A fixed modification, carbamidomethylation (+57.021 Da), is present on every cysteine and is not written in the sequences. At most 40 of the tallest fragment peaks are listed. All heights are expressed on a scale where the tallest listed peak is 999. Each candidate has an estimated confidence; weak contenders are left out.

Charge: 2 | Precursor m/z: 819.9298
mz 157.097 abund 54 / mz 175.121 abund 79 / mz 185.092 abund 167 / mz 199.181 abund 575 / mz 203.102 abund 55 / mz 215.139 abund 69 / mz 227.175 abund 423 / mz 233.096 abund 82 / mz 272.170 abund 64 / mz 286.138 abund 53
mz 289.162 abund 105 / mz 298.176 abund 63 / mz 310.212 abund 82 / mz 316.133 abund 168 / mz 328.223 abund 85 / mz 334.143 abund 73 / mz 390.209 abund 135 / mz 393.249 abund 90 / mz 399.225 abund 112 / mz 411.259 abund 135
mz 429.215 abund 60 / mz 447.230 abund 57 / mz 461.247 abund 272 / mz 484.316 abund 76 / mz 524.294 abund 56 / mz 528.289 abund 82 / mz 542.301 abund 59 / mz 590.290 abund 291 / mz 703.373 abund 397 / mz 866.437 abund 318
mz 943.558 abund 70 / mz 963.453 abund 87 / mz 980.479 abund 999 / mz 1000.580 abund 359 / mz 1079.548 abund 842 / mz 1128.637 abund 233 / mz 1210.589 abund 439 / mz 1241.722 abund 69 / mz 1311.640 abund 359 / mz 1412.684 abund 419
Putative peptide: LLTTMVNYLEATGGR, high
Formula: C71H119N19O23S | Calculated mass: 1637.8447 Da | Error: +0.2 ppm | Explained intensity: 82% | Bond coverage: 12 of 14 | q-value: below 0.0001 | Stretches of unproven order: none
Annotation: y1 at 175.12, y3 at 289.16, y4 at 390.21, y5 at 461.25, y6 at 590.29, y7 at 703.37, y8 at 866.44, y9 at 980.48, y10 at 1079.55, y11 at 1210.59, y12 at 1311.64, y13 at 1412.68, b2 at 227.18, b3 at 328.22, y9-NH3 at 963.45, b3-H2O at 310.21, b4-H2O at 411.26, b5-H2O at 542.30, a2 at 199.18, int(TT-H2O) at 185.09, int(TT) at 203.10, int(LT) at 215.14, int(TM) at 233.10, int(TTM-H2O) at 316.13, int(TTM) at 334.14, int(LTTM) at 447.23

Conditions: The sample material stems from Frankia alni ACN14a. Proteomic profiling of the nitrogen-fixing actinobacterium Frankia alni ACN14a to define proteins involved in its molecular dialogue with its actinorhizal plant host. Experimental condition: strain: ACN14a. Proteins were cut into peptides with trypsin. Source instrument: Q Exactive.